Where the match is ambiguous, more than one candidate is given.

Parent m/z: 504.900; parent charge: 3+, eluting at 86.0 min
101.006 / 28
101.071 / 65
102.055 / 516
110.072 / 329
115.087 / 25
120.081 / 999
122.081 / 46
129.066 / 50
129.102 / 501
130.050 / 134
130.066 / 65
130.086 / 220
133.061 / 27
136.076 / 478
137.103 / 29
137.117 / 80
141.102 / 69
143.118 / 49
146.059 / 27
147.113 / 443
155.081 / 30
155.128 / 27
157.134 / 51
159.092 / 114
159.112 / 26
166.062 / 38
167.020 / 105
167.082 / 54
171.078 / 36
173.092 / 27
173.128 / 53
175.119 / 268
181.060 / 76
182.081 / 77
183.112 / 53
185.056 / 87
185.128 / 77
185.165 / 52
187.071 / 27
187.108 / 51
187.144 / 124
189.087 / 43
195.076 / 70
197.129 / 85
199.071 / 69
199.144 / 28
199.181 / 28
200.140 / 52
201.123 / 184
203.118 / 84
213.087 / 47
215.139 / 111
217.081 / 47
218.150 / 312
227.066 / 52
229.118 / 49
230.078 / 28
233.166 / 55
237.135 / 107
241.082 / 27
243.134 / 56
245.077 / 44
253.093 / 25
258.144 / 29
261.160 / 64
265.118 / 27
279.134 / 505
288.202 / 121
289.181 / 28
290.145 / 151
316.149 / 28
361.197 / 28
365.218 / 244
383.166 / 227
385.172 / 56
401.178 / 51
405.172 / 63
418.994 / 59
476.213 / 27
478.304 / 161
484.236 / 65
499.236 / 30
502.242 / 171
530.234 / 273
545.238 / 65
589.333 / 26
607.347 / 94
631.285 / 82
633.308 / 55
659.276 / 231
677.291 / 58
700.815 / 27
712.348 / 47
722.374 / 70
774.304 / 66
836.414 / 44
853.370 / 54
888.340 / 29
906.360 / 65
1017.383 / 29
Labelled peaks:
y1: 147.11
y2: 218.15
y3: 365.22
y3++: 183.11
y4: 478.30
y5: 607.35
y6: 722.37
y7: 836.41
b2: 245.08
b3: 401.18
b5: 677.29
b7: 906.36
y1-H2O: 129.10
y1-NH3: 130.09
y2-H2O: 200.14
y2-NH3: 201.12
y5-H2O: 589.33
b2-H2O: 227.07
b3-H2O: 383.17
b4-H2O: 530.23
b5-H2O: 659.28
b6-NH3: 774.30
b7-H2O: 888.34
b8-H2O: 1017.38
a1: 102.06
a2: 217.08
internal EL-CO: 215.14
internal NN[+0.9840]: 230.08
internal LF-CO: 233.17
internal EL: 243.13
internal LF: 261.16
F immonium: 120.08
Proposed peptides: {"EDRFENN[+0.9840]ELFAK": "moderate, 75%", "EDRFEN[+0.9840]NELFAK": "very low, 20%"}
Organism: Homo sapiens
Precursor neutral mass: 1511.678 Da

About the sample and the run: The biological source of the sample is Homo sapiens. Experimental condition: material: prostate tissue, formalin-fixed paraffin-embedded; method: Super-SILAC spike-in standard, SAX fractionation, Q Exactive; extract: whole cell protein extract, FASP digest. Enzyme: trypsin. Fragmentation = HCD.